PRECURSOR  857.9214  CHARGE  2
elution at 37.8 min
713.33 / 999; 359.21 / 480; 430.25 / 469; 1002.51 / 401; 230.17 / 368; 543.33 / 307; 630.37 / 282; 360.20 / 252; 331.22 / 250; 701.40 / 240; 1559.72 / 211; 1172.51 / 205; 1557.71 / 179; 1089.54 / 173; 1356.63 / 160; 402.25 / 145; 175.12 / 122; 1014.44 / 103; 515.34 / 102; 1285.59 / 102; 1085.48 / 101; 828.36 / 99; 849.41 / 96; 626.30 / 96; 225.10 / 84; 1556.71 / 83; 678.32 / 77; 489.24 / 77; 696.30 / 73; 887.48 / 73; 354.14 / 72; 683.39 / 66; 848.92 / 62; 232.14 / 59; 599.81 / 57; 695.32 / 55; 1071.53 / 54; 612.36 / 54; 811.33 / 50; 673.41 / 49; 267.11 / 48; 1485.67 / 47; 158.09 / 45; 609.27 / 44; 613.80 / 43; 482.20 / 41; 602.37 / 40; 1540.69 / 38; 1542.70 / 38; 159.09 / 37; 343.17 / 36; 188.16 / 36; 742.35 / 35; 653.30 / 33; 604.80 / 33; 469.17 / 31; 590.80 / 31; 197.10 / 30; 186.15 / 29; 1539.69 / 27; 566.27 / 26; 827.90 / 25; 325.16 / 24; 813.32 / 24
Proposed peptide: [TMT6plex]-EALSAWDSHEQGR
P(correct): 0.99
Also possible: n/a
Formula: C70[13C]4H112N21[15N]O25
Calculated monoisotopic mass: 1713.8274 Da
Precursor mass error: +0.5 ppm
Explained intensity: 88%
Bonds covered: 12 of 12
Annotation:
* 175.12 = y1
* 232.14 = y2
* 360.20 = y3
* 489.24 = y4
* 626.30 = y5
* 713.33 = y6
* 828.36 = y7
* 1014.44 = y8
* 1085.48 = y9
* 1172.51 = y10
* 1285.59 = y11
* 1356.63 = y12
* 359.21 = b1
* 430.25 = b2
* 543.33 = b3
* 630.37 = b4
* 701.40 = b5
* 887.48 = b6
* 1002.51 = b7
* 1089.54 = b8
* 613.80 = b9++
* 678.32 = b10++
* 742.35 = b11++
* 158.09 = y1-NH3
* 343.17 = y3-NH3
* 609.27 = y5-NH3
* 695.32 = y6-H2O
* 696.30 = y6-NH3
* 811.33 = y7-NH3
* 612.36 = b4-H2O
* 683.39 = b5-H2O
* 1071.53 = b8-H2O
* 604.80 = b9-H2O++
* 331.22 = a1
* 402.25 = a2
* 515.34 = a3
* 602.37 = a4
* 673.41 = a5
* 848.92 = prec-H2O++
* 849.41 = prec-NH3++
* 197.10 = internal SH-CO
* 225.10 = internal SH
* 267.11 = internal HE
* 354.14 = internal SHE
* 469.17 = internal DSHE
* 482.20 = internal SHEQ
* 159.09 = imm. W
* 230.17 = intact tag

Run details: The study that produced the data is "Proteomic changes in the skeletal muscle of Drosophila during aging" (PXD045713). Source organism: Drosophila melanogaster. Conditions of this sample: run type: fraction series; strain: w1118; material: thorax (skeletal muscle), male; mixed conditions: age 1 week and 8 weeks; fraction: 8. Protease: trypsin. MS2 spectra: HCD, acquired on Orbitrap Fusion.